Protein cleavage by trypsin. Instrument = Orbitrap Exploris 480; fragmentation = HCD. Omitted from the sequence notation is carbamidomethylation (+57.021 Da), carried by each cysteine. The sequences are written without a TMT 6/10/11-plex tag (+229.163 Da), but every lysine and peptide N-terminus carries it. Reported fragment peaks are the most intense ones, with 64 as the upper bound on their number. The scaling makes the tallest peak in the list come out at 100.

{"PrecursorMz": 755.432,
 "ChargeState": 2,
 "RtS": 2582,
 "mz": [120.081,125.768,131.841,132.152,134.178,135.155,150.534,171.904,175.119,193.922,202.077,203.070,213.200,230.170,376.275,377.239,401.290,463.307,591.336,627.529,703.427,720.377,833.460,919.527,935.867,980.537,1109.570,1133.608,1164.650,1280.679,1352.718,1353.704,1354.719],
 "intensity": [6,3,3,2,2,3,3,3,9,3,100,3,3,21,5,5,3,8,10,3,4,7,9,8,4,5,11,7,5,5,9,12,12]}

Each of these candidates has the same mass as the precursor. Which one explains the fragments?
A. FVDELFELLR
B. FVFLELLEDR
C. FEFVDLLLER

Option A. Matching b and y ions: 10 for A, 3 for B and 4 for C.

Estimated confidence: very high
Peak annotations:
120.081 → Imm-F
175.119 → y1
230.170 → whole tag
377.239 → b1
401.290 → y3
591.336 → b3
720.377 → b4
833.460 → b5
919.527 → y7
980.537 → b6
1109.570 → b7
1133.608 → y9